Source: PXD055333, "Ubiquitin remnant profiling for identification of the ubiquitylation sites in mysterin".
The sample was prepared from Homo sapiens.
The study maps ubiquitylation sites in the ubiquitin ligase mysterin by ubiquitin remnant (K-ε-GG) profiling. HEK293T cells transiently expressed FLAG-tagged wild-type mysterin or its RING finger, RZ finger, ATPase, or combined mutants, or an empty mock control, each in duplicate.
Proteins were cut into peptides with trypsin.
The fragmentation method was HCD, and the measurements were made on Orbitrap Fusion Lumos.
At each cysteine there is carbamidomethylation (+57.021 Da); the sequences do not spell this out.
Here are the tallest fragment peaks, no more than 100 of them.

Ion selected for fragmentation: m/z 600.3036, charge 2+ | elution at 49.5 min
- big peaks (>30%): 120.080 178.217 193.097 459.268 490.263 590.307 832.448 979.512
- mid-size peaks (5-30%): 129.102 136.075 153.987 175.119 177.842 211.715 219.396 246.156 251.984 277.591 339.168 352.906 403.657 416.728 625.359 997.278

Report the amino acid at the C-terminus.
R, that is, arginine.

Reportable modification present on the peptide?
Yes; a diglycine remnant of ubiquitin on K4.

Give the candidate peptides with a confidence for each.
GYFK[+114.0429]MNVAR (prob. 99%)

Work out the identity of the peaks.
y1 175.119 | y2 246.156 | y4 459.268 | y5 590.307 | y6 832.448 | y6^2 416.728 | y7 979.512 | y7^2 490.263 | a2 193.097 | imm F 120.080 | imm Y 136.075

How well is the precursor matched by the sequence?
We calculate m/z 600.3031, so the error is +0.8 ppm.

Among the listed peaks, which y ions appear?
y1, y2, y4, y5, y6 and y7.

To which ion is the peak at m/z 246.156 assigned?
m/z 246.156 corresponds to y2, i.e. the last 2 residues (AR), charge 1+.

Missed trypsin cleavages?
No.